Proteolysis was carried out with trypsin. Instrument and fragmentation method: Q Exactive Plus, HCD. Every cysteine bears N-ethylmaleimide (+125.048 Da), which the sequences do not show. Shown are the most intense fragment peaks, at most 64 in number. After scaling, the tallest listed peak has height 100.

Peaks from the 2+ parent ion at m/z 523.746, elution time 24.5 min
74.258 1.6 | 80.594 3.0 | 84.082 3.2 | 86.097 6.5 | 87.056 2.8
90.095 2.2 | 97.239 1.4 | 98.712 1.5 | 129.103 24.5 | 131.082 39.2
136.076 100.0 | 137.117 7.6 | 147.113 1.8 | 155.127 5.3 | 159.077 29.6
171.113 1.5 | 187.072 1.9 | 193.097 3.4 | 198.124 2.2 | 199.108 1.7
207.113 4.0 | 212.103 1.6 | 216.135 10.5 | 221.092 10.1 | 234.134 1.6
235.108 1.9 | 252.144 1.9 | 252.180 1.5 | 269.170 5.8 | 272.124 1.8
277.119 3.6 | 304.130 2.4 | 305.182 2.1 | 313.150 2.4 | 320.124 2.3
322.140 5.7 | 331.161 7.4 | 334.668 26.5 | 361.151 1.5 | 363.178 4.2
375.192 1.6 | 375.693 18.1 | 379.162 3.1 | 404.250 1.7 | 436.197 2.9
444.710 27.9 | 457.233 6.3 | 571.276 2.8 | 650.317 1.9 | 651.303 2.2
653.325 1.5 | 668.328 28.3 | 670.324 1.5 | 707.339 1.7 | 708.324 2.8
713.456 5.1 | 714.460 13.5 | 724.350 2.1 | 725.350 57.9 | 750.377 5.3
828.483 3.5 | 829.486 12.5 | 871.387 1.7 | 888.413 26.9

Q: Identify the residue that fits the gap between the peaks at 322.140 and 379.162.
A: The two peaks differ by 57.022; this matches glycine (G), residue mass 57.021.

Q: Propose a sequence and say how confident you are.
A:
  SAYGPNGMNK[+8.0142] (very strong, 99%)

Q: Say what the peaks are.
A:
* 155.127 = y1
* 269.170 = y2
* 457.233 = y4
* 571.276 = y5
* 668.328 = y6
* 334.668 = y6^2
* 725.350 = y7
* 363.178 = y7^2
* 888.413 = y8
* 444.710 = y8^2
* 159.077 = b2
* 322.140 = b3
* 379.162 = b4
* 137.117 = y1-H2O
* 252.144 = y2-NH3
* 651.303 = y6-NH3
* 708.324 = y7-NH3
* 871.387 = y8-NH3
* 436.197 = y8-NH3^2
* 304.130 = b3-H2O
* 361.151 = b4-H2O
* 131.082 = a2
* 193.097 = internal YG-CO
* 207.113 = internal AY-CO
* 212.103 = internal PN
* 221.092 = internal YG
* 235.108 = internal AY
* 87.056 = immonium N
* 136.076 = immonium Y

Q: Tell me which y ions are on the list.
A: y1, y2, y4, y5, y6, y7 and y8.